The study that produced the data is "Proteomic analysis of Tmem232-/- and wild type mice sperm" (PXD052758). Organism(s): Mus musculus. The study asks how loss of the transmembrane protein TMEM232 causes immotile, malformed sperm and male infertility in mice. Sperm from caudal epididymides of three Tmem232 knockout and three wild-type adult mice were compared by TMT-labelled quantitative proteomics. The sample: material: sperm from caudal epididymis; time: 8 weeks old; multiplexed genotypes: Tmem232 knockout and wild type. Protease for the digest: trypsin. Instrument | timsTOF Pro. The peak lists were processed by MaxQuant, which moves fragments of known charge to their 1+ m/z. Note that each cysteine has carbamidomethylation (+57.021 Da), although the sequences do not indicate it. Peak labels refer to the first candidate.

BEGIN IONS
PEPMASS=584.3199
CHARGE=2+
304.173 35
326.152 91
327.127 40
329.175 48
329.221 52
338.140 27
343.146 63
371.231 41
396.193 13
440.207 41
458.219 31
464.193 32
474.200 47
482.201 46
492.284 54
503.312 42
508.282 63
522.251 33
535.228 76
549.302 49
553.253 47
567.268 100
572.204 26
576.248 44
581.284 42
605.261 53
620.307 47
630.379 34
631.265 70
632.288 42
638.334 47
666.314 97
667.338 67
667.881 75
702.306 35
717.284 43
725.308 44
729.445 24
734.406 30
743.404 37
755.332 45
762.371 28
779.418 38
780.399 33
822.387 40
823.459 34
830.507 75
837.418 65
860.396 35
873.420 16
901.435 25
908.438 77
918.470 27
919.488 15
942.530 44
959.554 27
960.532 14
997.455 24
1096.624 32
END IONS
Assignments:
y6	729.445
y7 +T	830.507
y8 +E	959.554
b3 +AHE	338.140
b6 +TNI	666.314
b7 +L	779.418
b8 +E	908.438
y3-18	371.231
y8-17	942.530
b5-18	535.228
b7-17	762.371
int(ETNI)	458.219
Candidate: AHETNILEIK
Reliability: 99%
PTMs: none | Theoretical neutral mass: 1166.6295 Da | Mass error: -3.7 ppm | Cleavages seen: 6 of 9 | Protein match: Trafficking protein particle complex subunit 11 (Trappc11, B2RXC1) | Order not shown by the fragments: A1-H2, N5-I6, I9-K10